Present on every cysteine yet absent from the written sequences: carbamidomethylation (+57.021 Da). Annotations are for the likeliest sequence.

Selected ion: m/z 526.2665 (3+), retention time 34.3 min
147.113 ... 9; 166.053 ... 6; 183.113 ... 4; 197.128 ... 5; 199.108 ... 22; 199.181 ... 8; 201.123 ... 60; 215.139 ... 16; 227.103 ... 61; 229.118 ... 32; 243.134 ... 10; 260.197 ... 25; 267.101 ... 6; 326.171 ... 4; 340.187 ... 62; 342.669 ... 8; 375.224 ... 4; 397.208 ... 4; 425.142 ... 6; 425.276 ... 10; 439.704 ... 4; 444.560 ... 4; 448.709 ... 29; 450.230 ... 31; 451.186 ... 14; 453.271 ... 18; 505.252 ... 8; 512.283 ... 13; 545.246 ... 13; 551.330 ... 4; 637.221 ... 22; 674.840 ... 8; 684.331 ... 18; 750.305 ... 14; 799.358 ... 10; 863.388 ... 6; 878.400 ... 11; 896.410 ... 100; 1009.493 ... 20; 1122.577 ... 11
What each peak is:
147.113 y1
260.197 y2
375.224 y3
512.283 y4
684.331 y6
342.669 y6(2+)
799.358 y7
896.410 y8
448.709 y8(2+)
1009.493 y9
505.252 y9(2+)
1122.577 y10
674.840 y12(2+)
450.230 y12(3+)
229.118 b2
326.171 b3
878.400 y8-18
439.704 y8-18(2+)
201.123 a2
199.108 int. EP-28
215.139 int. EI-28
227.103 int. EP
243.134 int. EI
340.187 int. PEI
425.142 int. DGDH
453.271 int. PEIL
637.221 int. PDGDHD
Best match: VEPEILPDGDHDLK (confident)
Formula: C69H109N17O25
Calculated mass: 1575.7781 Da
Precursor error: -0.2 ppm
Matched intensity: 86%
Precursor neutral mass: 1575.778 Da
Peptide ends: one end was not made by the enzyme
Stretches of unproven order: V1-E2, G9-D10

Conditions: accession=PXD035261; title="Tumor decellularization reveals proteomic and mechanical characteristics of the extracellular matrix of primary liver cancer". Biological source: Homo sapiens. Enzyme: trypsin. Recorded with HCD fragmentation (instrument: Orbitrap Fusion Lumos).